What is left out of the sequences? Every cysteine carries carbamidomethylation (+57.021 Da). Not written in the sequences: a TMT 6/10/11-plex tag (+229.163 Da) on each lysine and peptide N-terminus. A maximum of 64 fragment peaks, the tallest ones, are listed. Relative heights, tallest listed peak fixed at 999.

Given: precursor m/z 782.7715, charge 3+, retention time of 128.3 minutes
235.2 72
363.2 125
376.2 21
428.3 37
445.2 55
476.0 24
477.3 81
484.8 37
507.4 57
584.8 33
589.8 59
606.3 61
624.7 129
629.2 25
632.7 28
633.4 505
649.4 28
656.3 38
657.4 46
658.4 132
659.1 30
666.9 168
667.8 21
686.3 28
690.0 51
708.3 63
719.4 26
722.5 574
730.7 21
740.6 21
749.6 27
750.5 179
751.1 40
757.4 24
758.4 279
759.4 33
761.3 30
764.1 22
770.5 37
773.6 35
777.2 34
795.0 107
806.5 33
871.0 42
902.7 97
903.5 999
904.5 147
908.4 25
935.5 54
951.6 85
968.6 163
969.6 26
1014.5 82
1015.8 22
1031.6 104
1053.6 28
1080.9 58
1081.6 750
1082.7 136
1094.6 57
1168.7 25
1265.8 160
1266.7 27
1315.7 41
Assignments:
ion	m/z
y6	903.5
b9	1081.6
b12++	722.5
y9++	633.4
b6	758.4
b8	968.6
y9	1265.8
y6 13C	904.5
b9 13C	1082.7
b11++	658.4
y12++	795.0
y7	1031.6
y15++	951.6
y7-NH3	1014.5
y2	477.3
y3	606.3
b10++	589.8
b3	445.2
b16++	935.5
y10++	690.0
b15++	871.0
b11	1315.7
b6 13C	759.4
y8++	584.8
y5	806.5
b11-H2O++	649.4
y9 13C	1266.7
y4	719.4
b8 13C	969.6
y8	1168.7
b5	629.2
y1	376.2
Possible identities:
- SGAPSEPLLPHQPSLETK (prob. 99%)
Error: -3.0 ppm; Share of listed intensity explained: 75%; Bond coverage: 13 of 17; Measured neutral mass: 2345.293 Da

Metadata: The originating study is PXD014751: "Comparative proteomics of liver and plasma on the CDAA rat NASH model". The sample material stems from Rattus norvegicus. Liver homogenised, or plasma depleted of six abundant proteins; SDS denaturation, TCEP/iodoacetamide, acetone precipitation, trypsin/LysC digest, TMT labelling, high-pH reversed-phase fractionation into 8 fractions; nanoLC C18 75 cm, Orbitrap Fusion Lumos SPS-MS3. The sample: strain: Han Wistar (RjHan:WI); time: 12 weeks on diet; diet: CDAA and CSAA animals mixed in one TMT plex. Digestion: trypsin. Which instrument and fragmentation? Orbitrap Fusion Lumos and CID. Low-resolution MS/MS; allow 0.5 m/z on fragment masses.